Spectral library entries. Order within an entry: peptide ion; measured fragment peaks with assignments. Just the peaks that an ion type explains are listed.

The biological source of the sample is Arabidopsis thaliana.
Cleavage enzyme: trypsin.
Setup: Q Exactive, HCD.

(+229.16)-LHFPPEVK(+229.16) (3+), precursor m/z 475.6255
110.0708:44 imm(H)
120.0801:100 imm(F)
230.1690:78 intact tag
240.6593:9 b2(2+)
315.2578:12 a1
343.2524:36 b1
351.2246:25 y4(2+)
376.2729:64 y1
377.2816:11 y1+i
399.7507:13 y5(2+)
452.3143:9 a2
480.3120:56 b2
599.3890:10 a3
604.3858:17 y3
627.3809:19 b3
701.4351:33 y4
798.4977:13 y5
Estimated probability: 99%

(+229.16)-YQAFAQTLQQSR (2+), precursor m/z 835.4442
112.0858:6 imm(R-17)
120.0803:7 imm(F)
158.0926:11 y1-17
175.1181:31 y1
230.1692:100 intact tag
242.1451:5 internal LQ
245.1224:10 y2-17
257.1220:8 internal QQ
262.1507:4 y2
365.2352:30 a1
373.1789:7 y3-17
390.2093:6 y3
393.2328:31 b1
493.2907:6 a2
501.2424:6 y4-17
518.2666:8 y4
521.2874:40 b2
564.3317:14 a3
592.3290:37 b3
631.3447:7 y5
711.4028:9 a4
732.3948:9 y6
739.3909:43 b4
810.4355:26 b5
826.4367:9 precursor-18(2+)
826.9323:23 precursor-17(2+)
860.4591:9 y7
931.4968:16 y8
938.4890:19 b6
1022.4927:5 b7-17
1039.5316:21 b7
1078.5605:21 y9
1134.5852:8 b8-18
1149.5847:30 y10
1152.6161:7 b8
1277.6626:34 y11
1280.6876:8 b9
1495.7380:13 b11
Estimated probability: 99%

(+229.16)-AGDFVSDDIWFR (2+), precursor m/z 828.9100
120.0802:44 imm(F)
158.0919:12 y1-17
159.0916:37 imm(W)
175.1181:52 y1
230.1690:100 intact tag
273.2121:11 a1
301.2066:16 b1
318.0931:8 internal SDD
473.2534:35 b3
620.3279:11 b4
621.3426:39 y4
736.3730:13 y5
1036.4780:16 b8
Estimated probability: 99%

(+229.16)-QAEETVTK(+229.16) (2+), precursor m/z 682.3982
230.1706:100 intact tag
330.2360:21 a1
358.2293:50 b1
376.2760:43 y1
401.2716:8 a2
429.2692:17 b2
477.3248:32 y2
558.3101:30 b3
576.3957:13 y3
659.3624:6 a4
673.3903:20 precursor-18(2+)
677.4398:19 y4
687.3491:29 b4
760.4047:9 a5
788.3902:33 b5
806.4813:17 y5
859.4793:9 a6
869.4675:9 b6-18
887.4694:22 b6
935.5377:13 y6
988.5209:10 b7
989.5431:7 y7-17
1006.5647:40 y7
Estimated probability: 90%

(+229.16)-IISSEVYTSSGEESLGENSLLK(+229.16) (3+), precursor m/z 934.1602
136.0749:53 imm(Y)
230.1687:69 intact tag
343.2530:21 b1
376.2741:77 y1
456.3362:16 b2
489.3578:56 y2
602.4444:28 y3
612.3910:9 b4-18
630.4042:8 b4
689.4742:24 y4
741.4346:8 b5-18
759.4421:71 b5
803.5093:24 y5
858.5125:100 b6
932.5587:11 y6
972.5619:13 y7-17
989.5815:59 y7
1021.5753:49 b7
1122.6211:20 b8
1191.6481:14 b9-18
Estimated probability: 99%

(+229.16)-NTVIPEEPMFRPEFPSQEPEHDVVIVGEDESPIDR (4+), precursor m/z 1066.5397
110.0726:68 imm(H)
175.1211:49 y1
227.1066:11 internal PE
230.1736:11 intact tag
253.0963:27 internal HD
344.2188:13 b1
352.1670:8 internal HDV
356.1496:12 internal PEE
445.2680:24 b2
451.2369:7 internal HDVV
479.1951:38 internal PEHD
500.2955:15 y4
544.3367:56 b3
578.2656:9 internal PEHDV
587.3281:17 y5
657.4219:100 b4
677.3363:11 internal PEHDVV
716.3660:30 y6
772.4194:16 b11(2+)
831.3854:14 y7
883.5238:13 b6
885.4767:18 b13(2+)
907.7899:15 b21(3+)
946.1353:96 b22(3+)
959.0047:25 b14(2+)
960.4435:12 y8
979.1575:26 b23(3+)
1012.1841:16 b24(3+)
1017.4605:75 y9
1115.0924:16 b17(2+)
1116.5317:62 y10
1179.6033:62 b18(2+)
1229.6161:57 y11
1284.1393:7 b20-17(2+)
1292.6534:33 b20(2+)
1328.6890:35 y12
1427.7466:19 y13
1428.7299:13 y13+i
1542.7914:13 y14
1543.8140:13 b11
Estimated probability: 99%